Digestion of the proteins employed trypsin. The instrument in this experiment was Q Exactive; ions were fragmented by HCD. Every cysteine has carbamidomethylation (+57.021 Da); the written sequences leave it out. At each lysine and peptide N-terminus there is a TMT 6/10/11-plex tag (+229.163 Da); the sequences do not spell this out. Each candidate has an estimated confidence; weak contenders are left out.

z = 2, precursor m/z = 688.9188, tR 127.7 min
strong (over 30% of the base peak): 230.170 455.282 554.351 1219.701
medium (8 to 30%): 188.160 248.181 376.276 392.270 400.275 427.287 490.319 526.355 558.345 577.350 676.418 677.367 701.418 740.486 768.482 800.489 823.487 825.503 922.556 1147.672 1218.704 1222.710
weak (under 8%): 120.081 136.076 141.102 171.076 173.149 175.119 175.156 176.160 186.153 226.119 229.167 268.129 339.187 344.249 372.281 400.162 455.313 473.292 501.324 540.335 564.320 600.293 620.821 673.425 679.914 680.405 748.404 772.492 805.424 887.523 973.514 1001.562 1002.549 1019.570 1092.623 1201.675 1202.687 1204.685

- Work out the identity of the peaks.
  120.081 imm F; 230.170 tag ion; 376.276 y1+; 427.287 a2+; 455.282 b2+; 473.292 y2-NH3+; 490.319 y2+; 526.355 a3+; 554.351 b3+; 577.350 y3+; 673.425 a4+; 676.418 y4+; 679.914 precursor-H2O++; 680.405 precursor-NH3++; 701.418 b4+; 772.492 a5+; 800.489 b5+; 823.487 y5+; 887.523 b6+; 922.556 y6+; 1001.562 b7+

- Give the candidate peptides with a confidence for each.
  1. PQVFVSNK	99%

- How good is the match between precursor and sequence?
  We calculate m/z 688.9187, so the error is +0.1 ppm.

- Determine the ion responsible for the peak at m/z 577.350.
  It is y3+ at m/z 577.350: the last 3 residues (SNK), charge 1+.

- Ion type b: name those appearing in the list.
  b2, b3, b4, b5, b6 and b7.